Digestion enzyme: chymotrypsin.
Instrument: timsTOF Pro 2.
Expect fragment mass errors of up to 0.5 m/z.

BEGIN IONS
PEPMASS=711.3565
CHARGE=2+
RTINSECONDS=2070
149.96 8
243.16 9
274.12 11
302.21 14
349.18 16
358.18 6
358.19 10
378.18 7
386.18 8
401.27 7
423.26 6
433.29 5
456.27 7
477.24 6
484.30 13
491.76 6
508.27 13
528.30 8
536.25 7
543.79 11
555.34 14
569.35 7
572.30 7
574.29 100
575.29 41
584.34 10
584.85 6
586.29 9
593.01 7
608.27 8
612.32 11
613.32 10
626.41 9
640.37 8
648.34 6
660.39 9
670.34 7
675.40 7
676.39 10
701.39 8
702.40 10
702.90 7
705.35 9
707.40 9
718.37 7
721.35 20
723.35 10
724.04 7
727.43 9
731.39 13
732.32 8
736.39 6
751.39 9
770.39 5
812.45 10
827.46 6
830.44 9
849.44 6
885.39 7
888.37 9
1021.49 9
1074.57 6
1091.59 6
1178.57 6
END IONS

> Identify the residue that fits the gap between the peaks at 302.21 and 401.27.
Gap of 99.06 observed, consistent with residue mass 99.07 for valine (V).

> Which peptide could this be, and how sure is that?
  LSTVTAQFPGAC(+57.02)GL - 99%

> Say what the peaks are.
m/z 274.12: a3
m/z 302.21: b3
m/z 349.18: y3
m/z 401.27: b4
m/z 477.24: y5
m/z 484.30: b5-H2O
m/z 555.34: b6-H2O
m/z 574.29: y6
m/z 575.29: y6 iso1
m/z 701.39: b7
m/z 702.40: parent-H2O++
m/z 721.35: y7
m/z 830.44: b8-H2O
m/z 849.44: y8
m/z 1021.49: y10

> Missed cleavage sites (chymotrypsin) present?
1 (after L1).

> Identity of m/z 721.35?
Peak at m/z 721.35, assigned y7: the last 7 residues (FPGACGL), charge 1+.

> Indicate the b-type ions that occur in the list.
b3, b4 and b7.

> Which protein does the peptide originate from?
TAR DNA-binding protein 43 (TARDBP, Q13148), residues 28 to 41.